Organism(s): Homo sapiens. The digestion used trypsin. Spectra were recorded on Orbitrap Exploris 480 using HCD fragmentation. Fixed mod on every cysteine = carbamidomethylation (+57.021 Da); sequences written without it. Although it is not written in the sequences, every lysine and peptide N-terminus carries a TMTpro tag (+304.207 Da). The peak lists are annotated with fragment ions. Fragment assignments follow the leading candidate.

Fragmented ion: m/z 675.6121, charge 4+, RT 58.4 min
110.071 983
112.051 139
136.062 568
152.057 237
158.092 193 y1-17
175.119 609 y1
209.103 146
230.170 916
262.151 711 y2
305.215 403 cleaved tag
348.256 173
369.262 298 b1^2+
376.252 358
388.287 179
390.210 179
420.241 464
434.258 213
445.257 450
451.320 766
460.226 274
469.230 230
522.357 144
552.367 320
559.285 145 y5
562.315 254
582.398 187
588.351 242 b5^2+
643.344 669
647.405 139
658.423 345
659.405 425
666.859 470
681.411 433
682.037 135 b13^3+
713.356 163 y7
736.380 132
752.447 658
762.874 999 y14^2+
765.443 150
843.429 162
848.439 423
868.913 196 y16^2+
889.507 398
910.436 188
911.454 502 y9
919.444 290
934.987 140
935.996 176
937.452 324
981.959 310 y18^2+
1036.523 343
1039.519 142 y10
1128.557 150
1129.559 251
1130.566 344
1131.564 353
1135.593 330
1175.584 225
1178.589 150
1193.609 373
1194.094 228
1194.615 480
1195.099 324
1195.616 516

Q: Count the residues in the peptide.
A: A total of 19 residues.

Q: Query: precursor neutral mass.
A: 2698.419 Da = 4 × (m/z − 1.00728).

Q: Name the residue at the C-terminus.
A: R, that is, arginine.

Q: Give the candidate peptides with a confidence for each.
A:
1. KPEPDAREEQPTGPPAESR (almost certain)

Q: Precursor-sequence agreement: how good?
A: The m/z should be 675.6116 in theory, so the error is +0.8 ppm.

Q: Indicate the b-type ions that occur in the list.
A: b1, b5 and b13.

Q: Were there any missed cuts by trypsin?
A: The count is 1, after R7.

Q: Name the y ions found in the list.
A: y1, y2, y5, y7, y9, y10, y14, y16 and y18.